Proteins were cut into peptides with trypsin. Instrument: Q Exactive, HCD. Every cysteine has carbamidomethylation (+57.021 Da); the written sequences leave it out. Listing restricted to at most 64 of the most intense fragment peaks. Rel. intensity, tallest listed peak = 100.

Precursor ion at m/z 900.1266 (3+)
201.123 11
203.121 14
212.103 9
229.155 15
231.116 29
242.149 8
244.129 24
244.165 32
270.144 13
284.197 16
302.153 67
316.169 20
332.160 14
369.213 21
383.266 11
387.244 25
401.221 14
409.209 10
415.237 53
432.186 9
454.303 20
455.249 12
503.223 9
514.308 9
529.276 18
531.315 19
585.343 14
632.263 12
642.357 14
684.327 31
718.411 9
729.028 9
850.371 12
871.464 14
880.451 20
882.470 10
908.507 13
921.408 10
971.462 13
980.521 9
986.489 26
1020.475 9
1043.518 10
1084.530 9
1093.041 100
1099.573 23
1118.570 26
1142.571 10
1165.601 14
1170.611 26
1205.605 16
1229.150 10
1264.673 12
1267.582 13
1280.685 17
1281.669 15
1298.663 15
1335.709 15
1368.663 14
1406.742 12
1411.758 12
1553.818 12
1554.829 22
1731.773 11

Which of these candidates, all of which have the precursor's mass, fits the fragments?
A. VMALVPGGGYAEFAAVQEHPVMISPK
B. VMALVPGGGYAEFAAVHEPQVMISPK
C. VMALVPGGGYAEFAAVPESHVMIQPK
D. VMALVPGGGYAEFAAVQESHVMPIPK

D - VMALVPGGGYAEFAAVQESHVMPIPK. Counting the matched b and y ions gives 13 for A, 12 for B, 12 for C and 15 for D.

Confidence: 0.99
Annotation:
- 203.121: a2
- 212.103: PGG internal
- 231.116: b2
- 242.149: AAV internal
- 244.165: y2
- 284.197: ALV internal
- 302.153: b3
- 316.169: MAL internal
- 387.244: a4
- 415.237: b4
- 432.186: PGGGY internal
- 454.303: y4
- 503.223: PGGGYA internal
- 514.308: b5
- 585.343: y5
- 908.507: y8
- 1084.530: y21-NH3++
- 1093.041: y21++
- 1142.571: y22++
- 1165.601: y10
- 1264.673: y11
- 1335.709: y12
- 1406.742: y13
- 1553.818: y14
- 1554.829: y14 isotope